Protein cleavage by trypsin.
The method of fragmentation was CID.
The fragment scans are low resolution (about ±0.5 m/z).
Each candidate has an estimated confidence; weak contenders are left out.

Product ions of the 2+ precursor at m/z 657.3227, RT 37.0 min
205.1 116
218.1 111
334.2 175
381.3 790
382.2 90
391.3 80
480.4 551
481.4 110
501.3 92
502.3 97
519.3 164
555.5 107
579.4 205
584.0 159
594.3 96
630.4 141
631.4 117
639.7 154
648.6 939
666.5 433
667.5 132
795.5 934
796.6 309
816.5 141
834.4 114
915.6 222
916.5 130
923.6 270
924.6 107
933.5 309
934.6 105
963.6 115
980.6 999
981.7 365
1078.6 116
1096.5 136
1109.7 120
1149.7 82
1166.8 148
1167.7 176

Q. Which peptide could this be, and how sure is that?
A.
* FGEGQESVVYAK	0.99

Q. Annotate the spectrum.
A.
218.1: y2
381.3: y3
480.4: y4
579.4: y5
666.5: y6
795.5: y7
923.6: y8
980.6: y9
1109.7: y10
555.5: y10(2+)
1166.8: y11
584.0: y11(2+)
205.1: b2
334.2: b3
391.3: b4
519.3: b5
834.4: b8
933.5: b9
1096.5: b10
1167.7: b11
963.6: y9-17
501.3: b5-18
502.3: b5-17
630.4: b6-18
816.5: b8-18
915.6: b9-18
1078.6: b10-18
1149.7: y11-17 or b11-18
648.6: precursor-18(2+)
382.2: y3 iso1
481.4: y4 iso1
667.5: y6 iso1
796.6: y7 iso1
924.6: y8 iso1
934.6: b9 iso1
981.7: y9 iso1

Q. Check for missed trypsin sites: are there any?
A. Zero missed sites.